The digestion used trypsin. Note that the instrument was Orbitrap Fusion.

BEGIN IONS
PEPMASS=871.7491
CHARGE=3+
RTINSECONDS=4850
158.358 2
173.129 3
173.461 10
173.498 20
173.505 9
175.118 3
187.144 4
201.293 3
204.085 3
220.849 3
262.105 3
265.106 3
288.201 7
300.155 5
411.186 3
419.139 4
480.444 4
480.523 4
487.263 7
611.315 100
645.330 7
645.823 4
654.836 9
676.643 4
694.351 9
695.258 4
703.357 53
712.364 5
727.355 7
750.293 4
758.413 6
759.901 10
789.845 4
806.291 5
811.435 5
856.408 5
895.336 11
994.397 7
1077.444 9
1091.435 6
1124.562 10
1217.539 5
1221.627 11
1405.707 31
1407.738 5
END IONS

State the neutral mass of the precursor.
The value is 2612.225 Da, the product of (m/z − 1.00728) and 3.

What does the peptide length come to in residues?
The peptide has 24 residues.

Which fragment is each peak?
175.118 = y1; 288.201 = y2; 712.364 = y6; 811.435 = y7; 1124.562 = y10; 1221.627 = y11; 611.315 = y11^2+; 654.836 = y12^2+; 1405.707 = y13; 703.357 = y13^2+; 759.901 = y14^2+; 419.139 = b4; 695.258 = b6; 895.336 = b8; 994.397 = b9; 694.351 = y6-H2O; 645.823 = y12-H2O^2+; 806.291 = b7-H2O; 1077.444 = b10-H2O; 300.155 = internal-EAV; 411.186 = internal-PPTD

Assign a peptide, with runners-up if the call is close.
STDDFEEAVTIPSPPTDVHASEIR (secure)

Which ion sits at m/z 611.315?
That's y11^2+ at m/z 611.315, in other words the last 11 residues (PPTDVHASEIR), charge 2+.